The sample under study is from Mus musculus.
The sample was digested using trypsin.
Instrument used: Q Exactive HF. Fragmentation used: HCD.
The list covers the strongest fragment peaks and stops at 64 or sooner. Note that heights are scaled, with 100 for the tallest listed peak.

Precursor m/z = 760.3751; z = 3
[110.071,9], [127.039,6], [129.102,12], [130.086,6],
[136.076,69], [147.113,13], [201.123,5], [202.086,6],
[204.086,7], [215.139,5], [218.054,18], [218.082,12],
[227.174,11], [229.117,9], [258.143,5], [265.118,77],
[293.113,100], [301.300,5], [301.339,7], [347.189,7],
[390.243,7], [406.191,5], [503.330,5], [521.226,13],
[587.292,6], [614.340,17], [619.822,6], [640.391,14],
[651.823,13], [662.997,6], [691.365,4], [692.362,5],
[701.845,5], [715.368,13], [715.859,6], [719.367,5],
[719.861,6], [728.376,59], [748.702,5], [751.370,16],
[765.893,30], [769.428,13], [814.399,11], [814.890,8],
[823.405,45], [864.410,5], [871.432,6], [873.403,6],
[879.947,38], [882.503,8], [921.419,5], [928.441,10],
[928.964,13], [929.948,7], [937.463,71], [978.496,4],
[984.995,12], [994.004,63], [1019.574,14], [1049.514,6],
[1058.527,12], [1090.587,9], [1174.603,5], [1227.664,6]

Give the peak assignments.
| m/z | ion |
|---|---|
| 147.113 | y1 +K |
| 390.243 | y3 +SR |
| 503.330 | y4 +I |
| 640.391 | y5 +H |
| 769.428 | y6 +E |
| 882.503 | y7 +L |
| 1019.574 | y8 +H |
| 1227.664 | y10 +HA |
| 614.340 | y10²⁺ |
| 715.368 | y12²⁺ +SD |
| 765.893 | y13²⁺ +T |
| 823.405 | y14²⁺ +D |
| 879.947 | y15²⁺ +L |
| 937.463 | y16²⁺ +D |
| 994.004 | y17²⁺ +I |
| 1058.527 | y18²⁺ +E |
| 293.113 | b2 +YE |
| 406.191 | b3 +I |
| 521.226 | b4 +D |
| 129.102 | y1-H2O |
| 130.086 | y1-NH3 |
| 814.399 | y14-H2O²⁺ |
| 814.890 | y14-NH3²⁺ |
| 871.432 | y15-NH3²⁺ |
| 928.441 | y16-H2O²⁺ |
| 984.995 | y17-H2O²⁺ |
| 1049.514 | y18-H2O²⁺ |
| 265.118 | a2 |
| 201.123 | internal-IS |
| 229.117 | internal-ID |
| 110.071 | H immonium |
| 136.076 | Y immonium |

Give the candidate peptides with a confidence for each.
YEIDLDTSDHAHLEHISRK
Assignment confidence: near certain, 99%

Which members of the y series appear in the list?
y1, y3, y4, y5, y6, y7, y8, y10, y12, y13, y14, y15, y16, y17 and y18.

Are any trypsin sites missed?
Yes: after R18 (1 in all).